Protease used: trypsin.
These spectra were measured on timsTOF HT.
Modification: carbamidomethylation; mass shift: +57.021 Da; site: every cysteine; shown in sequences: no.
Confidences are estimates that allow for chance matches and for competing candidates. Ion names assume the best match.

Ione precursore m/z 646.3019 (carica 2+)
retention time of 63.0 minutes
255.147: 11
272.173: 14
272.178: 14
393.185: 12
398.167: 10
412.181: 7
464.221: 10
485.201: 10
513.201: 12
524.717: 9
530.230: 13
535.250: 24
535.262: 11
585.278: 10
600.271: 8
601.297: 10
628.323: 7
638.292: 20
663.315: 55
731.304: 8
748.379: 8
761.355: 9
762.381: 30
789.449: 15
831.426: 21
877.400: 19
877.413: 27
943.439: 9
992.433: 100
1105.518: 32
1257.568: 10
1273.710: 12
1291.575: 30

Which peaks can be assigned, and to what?
- y3 +MDK, 393.185
- y4 +A, 464.221
- y5 +A, 535.250
- y6 +Q, 663.315
- y7 +V, 762.381
- y8 +D, 877.413
- y9 +D, 992.433
- y10 +L, 1105.518
- b4, 530.230
- a2, 272.178

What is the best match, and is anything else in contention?
WLDDVQAAMDK, almost certain, 99%

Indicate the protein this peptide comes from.
Endolysin (A0A6M4B769, Pseudomonas phage), residues 22 to 32.

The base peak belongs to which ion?
m/z 992.433: y9, the last 9 residues (DDVQAAMDK), charge 1+.

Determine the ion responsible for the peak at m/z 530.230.
The signal at m/z 530.230 corresponds to b4, namely the first 4 residues (WLDD), charge 1+.